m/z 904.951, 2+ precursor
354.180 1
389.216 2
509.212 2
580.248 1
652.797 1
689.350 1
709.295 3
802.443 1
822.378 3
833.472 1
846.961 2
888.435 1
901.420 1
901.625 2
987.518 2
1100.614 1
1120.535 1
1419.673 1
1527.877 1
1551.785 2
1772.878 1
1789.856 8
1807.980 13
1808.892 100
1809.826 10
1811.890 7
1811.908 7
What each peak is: 389.216 (y_3) | 689.350 (y_6) | 802.443 (y_7) | 987.518 (y_9) | 1100.614 (y_10) | 1551.785 (y_14) | 509.212 (b_5) | 580.248 (b_6) | 709.295 (b_7) | 822.378 (b_8) | 1120.535 (b_11) | 652.797 (b_13-NH3^2) | 1808.892 (precursor)
Peptide matches:
#1 AGENHAEINAINSVQNK	probable, 90%
Monoisotopic mass: 1807.8813 Da
Explained intensity: 68%
Cleavages seen: 8 of 16
Protein's organism: Chryseobacterium nematophagum
Stretches of unproven order: A1-E3, N4-H5, N9-A10, N12-V14, Q15-K17

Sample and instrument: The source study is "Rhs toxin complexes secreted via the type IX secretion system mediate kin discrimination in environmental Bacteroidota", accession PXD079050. organism=Chryseobacterium nematophagum. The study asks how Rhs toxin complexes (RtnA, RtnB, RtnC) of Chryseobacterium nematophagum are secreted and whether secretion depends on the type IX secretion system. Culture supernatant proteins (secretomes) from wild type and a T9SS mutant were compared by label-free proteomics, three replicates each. Enzyme: trypsin. What were the spectra measured on? timsTOF HT.